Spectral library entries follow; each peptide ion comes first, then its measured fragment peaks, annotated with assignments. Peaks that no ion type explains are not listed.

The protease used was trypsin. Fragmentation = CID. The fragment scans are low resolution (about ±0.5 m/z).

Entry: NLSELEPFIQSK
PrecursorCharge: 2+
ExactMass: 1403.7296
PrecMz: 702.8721
mass: [228.07, 297.13, 362.22, 426.18, 444.19, 539.29, 557.36, 589.26, 645.93, 668.33, 669.38, 686.33, 693.80, 719.40, 830.50, 848.48, 961.54, 1043.49, 1090.52, 1171.50, 1177.61]
rel: [78, 51, 73, 66, 63, 47, 114, 80, 80, 150, 170, 430, 199, 999, 69, 479, 395, 157, 248, 75, 578]
label: ["b2", "b3-H2O", "y3", "b4-H2O", "b4", "b5-H2O", "b5", "y10++", "y11++", "b6-H2O", "b6-NH3", "b6", "precursor-H2O++", "y6", "y7-H2O", "y7", "y8", "b9", "y9", "b10", "y10"]
Assignment confidence: firm, 99%